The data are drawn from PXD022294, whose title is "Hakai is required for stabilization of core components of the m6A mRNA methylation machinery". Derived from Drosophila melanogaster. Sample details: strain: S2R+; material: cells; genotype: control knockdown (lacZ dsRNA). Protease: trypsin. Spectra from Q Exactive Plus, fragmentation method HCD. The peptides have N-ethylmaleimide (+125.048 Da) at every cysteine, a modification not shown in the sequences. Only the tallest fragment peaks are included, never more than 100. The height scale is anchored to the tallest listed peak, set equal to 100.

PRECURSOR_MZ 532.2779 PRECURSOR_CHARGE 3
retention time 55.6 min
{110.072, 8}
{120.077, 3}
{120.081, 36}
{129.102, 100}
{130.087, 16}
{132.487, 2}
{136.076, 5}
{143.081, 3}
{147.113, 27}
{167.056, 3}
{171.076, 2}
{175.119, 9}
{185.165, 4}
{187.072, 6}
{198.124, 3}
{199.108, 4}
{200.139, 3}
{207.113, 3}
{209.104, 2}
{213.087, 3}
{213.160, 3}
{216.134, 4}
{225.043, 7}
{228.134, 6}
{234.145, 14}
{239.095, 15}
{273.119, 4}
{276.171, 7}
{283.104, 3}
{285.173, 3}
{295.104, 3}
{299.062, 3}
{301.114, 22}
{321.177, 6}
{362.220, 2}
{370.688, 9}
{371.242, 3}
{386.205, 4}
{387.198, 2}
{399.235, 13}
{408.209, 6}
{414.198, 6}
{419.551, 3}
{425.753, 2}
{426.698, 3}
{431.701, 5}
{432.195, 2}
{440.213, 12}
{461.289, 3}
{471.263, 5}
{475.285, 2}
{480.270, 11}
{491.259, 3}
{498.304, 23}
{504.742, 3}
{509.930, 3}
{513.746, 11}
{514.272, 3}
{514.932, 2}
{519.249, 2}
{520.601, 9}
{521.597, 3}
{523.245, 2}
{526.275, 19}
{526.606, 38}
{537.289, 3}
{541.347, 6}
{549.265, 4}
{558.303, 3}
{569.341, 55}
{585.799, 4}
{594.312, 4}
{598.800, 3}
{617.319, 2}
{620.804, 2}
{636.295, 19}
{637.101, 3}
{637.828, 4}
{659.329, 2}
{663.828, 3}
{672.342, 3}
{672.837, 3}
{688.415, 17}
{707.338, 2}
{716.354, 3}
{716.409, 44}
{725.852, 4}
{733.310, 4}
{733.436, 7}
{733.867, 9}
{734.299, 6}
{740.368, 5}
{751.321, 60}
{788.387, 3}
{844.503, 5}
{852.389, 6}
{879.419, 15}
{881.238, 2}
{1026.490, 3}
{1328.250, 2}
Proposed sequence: RLEVAFKDNNSSSK
ID confidence: confident, 99%
Mods: none
Molecular formula: C67H111N21O24
Monoisotopic mass: 1593.8111 Da
Precursor error: +0.5 ppm
Explained intensity: 71%
Backbone bonds with an ion: 11 of 13
Residues whose order the peaks leave open: R1-E3
Matched peaks:
y1	147.113
y2	234.145
y3	321.177
y4	408.209
y6	636.295
y7	751.321
y8	879.419
y8²⁺	440.213
y9	1026.490
y9²⁺	513.746
y10²⁺	549.265
y11²⁺	598.800
b3	399.235
b4	498.304
b5	569.341
b5²⁺	285.173
b6	716.409
b7	844.503
b8²⁺	480.270
b9²⁺	537.289
b10²⁺	594.312
b11²⁺	637.828
y1-H2O	129.102
y1-NH3	130.087
y2-H2O	216.134
y7-H2O	733.310
y7-NH3	734.299
y8-NH3²⁺	431.701
y9-H2O²⁺	504.742
b5-H2O²⁺	276.171
b8-H2O²⁺	471.263
b10-NH3²⁺	585.799
b12-H2O²⁺	672.342
b12-NH3²⁺	672.837
b13-NH3²⁺	716.354
a3	371.242
a5	541.347
a6	688.415
parent-H2O³⁺	526.275
parent-NH3³⁺	526.606
F immonium	120.081